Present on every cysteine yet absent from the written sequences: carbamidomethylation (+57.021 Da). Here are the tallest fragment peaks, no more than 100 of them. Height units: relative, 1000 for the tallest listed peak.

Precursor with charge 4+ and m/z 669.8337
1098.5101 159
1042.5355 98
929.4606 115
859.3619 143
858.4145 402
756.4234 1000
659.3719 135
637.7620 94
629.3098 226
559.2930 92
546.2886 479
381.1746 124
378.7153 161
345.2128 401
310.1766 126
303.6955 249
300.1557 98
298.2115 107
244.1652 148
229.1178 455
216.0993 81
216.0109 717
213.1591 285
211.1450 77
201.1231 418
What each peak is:
- y3, 345.2128
- y5, 546.2886
- y6, 659.3719
- y7, 756.4234
- y7^2+, 378.7153
- b2, 229.1178
- b3-18, 310.1766
- a2, 201.1231
- int(PI), 211.1450
- int(VI), 213.1591
- int(NT), 216.0993
- int(VEA), 300.1557
Leading candidate: EVVEAM[Oxidation]CENTERPVIFPISNPTK
Confidence: tentative, 60%
Could also be: something unlisted (tentative, 40%)
Neutral mass: 2675.306 Da

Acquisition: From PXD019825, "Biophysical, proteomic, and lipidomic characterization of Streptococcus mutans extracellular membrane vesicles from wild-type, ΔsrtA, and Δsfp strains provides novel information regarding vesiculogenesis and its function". This one is from Streptococcus mutans serotype C. Conditions of this sample: material: cytoplasmic membrane; medium: Terleckyj defined medium; genotype: srtA deletion. Digestion of the proteins employed trypsin. The mass spectrometer was Q Exactive HF.